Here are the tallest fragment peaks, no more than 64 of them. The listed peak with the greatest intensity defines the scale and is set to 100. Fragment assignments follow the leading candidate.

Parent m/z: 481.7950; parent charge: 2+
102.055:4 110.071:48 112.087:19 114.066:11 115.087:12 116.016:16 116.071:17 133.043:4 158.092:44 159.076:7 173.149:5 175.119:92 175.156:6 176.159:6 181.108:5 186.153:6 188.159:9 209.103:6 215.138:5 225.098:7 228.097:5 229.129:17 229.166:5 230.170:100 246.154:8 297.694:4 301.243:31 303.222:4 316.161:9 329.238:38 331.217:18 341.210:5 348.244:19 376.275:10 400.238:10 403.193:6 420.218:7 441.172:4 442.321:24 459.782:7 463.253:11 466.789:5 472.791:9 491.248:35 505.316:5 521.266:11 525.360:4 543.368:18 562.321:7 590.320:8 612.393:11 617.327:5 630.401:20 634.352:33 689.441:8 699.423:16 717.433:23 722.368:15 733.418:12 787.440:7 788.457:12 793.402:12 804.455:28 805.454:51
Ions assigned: 175.119: y1, 246.154: y2, 420.218: y4, 521.266: y5, 634.352: y6, 329.238: b1, 442.321: b2, 543.368: b3, 630.401: b4, 717.433: b5, 158.092: y1-NH3, 229.129: y2-NH3, 316.161: y3-NH3, 403.193: y4-NH3, 617.327: y6-NH3, 525.360: b3-H2O, 612.393: b4-H2O, 699.423: b5-H2O, 301.243: a1, 689.441: a5, 472.791: precursor-H2O 2+, 159.076: int(SA), 215.138: int(LT), 112.087: R-NH3 immonium, 230.170: tag ion
Top candidate: (tmt)-VLTSSAR
Match confidence: 99%
Modifications: a TMT 6/10/11-plex tag on the N-terminus
Formula: C38[13C]4H76N11[15N]O13
Precursor mass error: -0.5 ppm
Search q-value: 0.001
Taxon: Bos taurus
Residues the ladder does not order: none

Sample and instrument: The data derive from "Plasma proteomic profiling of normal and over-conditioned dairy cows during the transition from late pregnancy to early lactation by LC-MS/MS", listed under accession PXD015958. In terms of species, the sample is from Bos taurus. Recorded for this sample: strain: Holstein; material: blood plasma. Protein digestion was performed with trypsin. Acquisition was done on Q Exactive Plus.